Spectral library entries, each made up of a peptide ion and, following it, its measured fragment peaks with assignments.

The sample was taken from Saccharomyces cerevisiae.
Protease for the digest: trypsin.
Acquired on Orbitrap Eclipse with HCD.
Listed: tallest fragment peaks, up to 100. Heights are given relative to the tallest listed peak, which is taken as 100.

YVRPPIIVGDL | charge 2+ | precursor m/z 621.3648
	[181.63,60.5]
	[201.12,24.2]
	[205.58,19.7]
	[207.11,20.3]
	[208.51,17.6]
	[247.13,33.3] = y2
	[419.24,25.0] = b3
	[632.84,30.8]
	[633.09,24.5]
	[637.86,21.2]
	[724.45,32.6]
	[726.43,29.6] = b6
	[839.51,100.0] = b7
	[938.58,42.6] = b8
	[995.60,34.3] = b9
	[1537.09,24.7]
Reliability: high, 99%

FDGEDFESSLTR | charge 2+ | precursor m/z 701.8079
	[157.69,7.2]
	[158.46,6.8]
	[168.88,6.7]
	[175.12,10.0] = y1
	[181.64,44.2]
	[185.16,30.3]
	[207.11,12.8]
	[213.16,19.1]
	[217.10,20.5]
	[231.11,8.7]
	[235.11,39.0] = a2
	[249.12,13.3]
	[259.11,8.4]
	[263.10,42.5] = b2
	[276.16,9.4] = y2
	[282.93,8.2]
	[302.10,15.0] = int DGE
	[320.12,21.5] = b3
	[336.12,10.6]
	[342.20,36.2]
	[366.49,8.4]
	[399.12,11.2]
	[403.16,9.1]
	[421.17,9.4] = a4
	[431.16,9.7] = b4-H2O
	[449.17,11.4] = b4
	[476.29,12.7] = y4
	[563.31,62.7] = y5
	[590.32,10.2]
	[594.21,11.9]
	[674.36,11.7]
	[677.36,28.2]
	[678.35,20.5]
	[692.36,69.4] = y6
	[736.34,11.3]
	[790.45,10.2]
	[805.39,9.3]
	[839.42,71.6] = y7
	[840.42,21.7]
	[905.47,23.0]
	[946.43,41.6]
	[947.43,66.9]
	[954.45,97.6] = y8
	[1061.49,8.8]
	[1083.47,17.7]
	[1084.50,12.2]
	[1125.55,16.7]
	[1126.54,15.2]
	[1140.51,100.0] = y10
	[1255.54,55.1] = y11
Reliability: high, 99%